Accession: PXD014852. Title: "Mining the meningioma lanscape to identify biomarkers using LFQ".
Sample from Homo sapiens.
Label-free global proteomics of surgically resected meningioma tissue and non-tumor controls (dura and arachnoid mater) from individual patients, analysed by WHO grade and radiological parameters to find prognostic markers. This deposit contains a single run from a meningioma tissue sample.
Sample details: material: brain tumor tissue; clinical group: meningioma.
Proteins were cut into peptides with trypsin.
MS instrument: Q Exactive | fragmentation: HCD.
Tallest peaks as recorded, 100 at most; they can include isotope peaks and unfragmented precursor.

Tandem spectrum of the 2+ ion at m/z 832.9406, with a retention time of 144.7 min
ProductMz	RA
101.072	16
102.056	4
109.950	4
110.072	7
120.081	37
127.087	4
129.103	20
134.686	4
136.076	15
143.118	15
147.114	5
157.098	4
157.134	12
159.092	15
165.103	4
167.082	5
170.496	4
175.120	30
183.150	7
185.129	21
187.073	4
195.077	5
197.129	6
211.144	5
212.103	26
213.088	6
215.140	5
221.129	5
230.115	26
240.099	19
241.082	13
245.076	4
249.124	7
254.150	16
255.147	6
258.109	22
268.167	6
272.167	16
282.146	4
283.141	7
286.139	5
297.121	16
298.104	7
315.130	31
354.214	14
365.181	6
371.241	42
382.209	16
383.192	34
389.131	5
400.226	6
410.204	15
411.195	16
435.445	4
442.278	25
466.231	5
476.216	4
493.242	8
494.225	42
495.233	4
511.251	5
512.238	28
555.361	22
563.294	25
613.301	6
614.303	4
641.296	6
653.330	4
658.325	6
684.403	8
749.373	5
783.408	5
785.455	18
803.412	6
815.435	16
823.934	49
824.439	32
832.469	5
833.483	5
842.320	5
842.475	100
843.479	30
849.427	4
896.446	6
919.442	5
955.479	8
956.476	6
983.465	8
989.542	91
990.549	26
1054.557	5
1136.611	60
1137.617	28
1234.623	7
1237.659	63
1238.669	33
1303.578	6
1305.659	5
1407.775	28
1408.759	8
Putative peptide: QEGLTFFGTELAPVR [99%]
Molecular formula: C76H117N19O23 | Mass error: +5.8 ppm | Explained intensity: 66% | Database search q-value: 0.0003 | Species: Homo sapiens | Stretches of unproven order: Q1-E2, P13-V14
Explained peaks:
y1 175.120
y3 371.241
y4 442.278
y5 555.361
y6 684.403
y7 785.455
y8 842.475
y9 989.542
y10 1136.611
y11 1237.659
y13 1407.775
b2 258.109
b3 315.130
y3-NH3 354.214
b2-H2O 240.099
b2-NH3 241.082
b3-H2O 297.121
b3-NH3 298.104
b4-H2O 410.204
b5-H2O 511.251
b5-NH3 512.238
b6-H2O 658.325
a1 101.072
a2 230.115
parent-H2O(2+) 823.934
internal-LA-CO 157.134
internal-LA 185.129
internal-EG 187.073
internal-PV 197.129
internal-LT 215.140
internal-TF-CO 221.129
internal-TF 249.124
internal-APV 268.167
immonium E 102.056
immonium F 120.081
parent-H2O(2+)+i 824.439
y8+i 843.479
y9+i 990.549
y10+i 1137.617
y11+i 1238.669